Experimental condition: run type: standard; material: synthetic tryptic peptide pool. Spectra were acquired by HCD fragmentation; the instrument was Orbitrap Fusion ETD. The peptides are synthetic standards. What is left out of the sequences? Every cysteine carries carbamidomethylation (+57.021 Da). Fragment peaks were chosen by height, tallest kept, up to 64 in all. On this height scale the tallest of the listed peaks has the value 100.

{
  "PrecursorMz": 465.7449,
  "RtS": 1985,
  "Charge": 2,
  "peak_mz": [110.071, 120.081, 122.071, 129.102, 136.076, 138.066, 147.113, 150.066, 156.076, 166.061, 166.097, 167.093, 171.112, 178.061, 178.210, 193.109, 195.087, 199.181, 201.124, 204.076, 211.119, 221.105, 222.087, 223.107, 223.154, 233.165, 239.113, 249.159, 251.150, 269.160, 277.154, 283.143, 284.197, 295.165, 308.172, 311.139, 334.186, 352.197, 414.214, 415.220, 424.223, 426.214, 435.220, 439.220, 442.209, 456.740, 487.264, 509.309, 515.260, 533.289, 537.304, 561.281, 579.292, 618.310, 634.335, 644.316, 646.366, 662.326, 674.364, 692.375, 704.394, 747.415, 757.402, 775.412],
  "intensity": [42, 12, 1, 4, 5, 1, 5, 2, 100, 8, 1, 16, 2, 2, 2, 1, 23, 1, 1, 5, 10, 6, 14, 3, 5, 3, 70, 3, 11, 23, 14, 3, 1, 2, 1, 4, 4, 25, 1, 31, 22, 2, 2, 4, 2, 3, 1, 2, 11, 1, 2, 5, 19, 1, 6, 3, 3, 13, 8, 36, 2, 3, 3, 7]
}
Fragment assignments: 156.076 is y1+ +H, 269.160 is y2+ +L, 579.292 is y4+ +YF, 692.375 is y5+ +L, 415.220 is y6++ +H, 239.113 is b2+ +TH, 352.197 is b3+ +L, 515.260 is b4+ +Y, 662.326 is b5+ +F, 775.412 is b6+ +L, 138.066 is y1-H2O+, 251.150 is y2-H2O+, 561.281 is y4-H2O+, 221.105 is b2-H2O+, 334.186 is b3-H2O+, 644.316 is b5-H2O+, 757.402 is b6-H2O+, 211.119 is a2+, 487.264 is a4+, 634.335 is a5+, 747.415 is a6+, 456.740 is parent-H2O++, 249.159 is internal-LY-CO, 277.154 is internal-LY, 283.143 is internal-YF-CO, 311.139 is internal-YF, 414.214 is internal-HLY, 424.223 is internal-LYF, 537.304 is internal-LYFL, 110.071 is immonium H, 120.081 is immonium F, 136.076 is immonium Y
Peptide call: THLYFLH
Reliability: very high, 99%
Mods: none
Mass error: -0.7 ppm
Explained intensity: 79%
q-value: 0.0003
Observed mass: 929.475 Da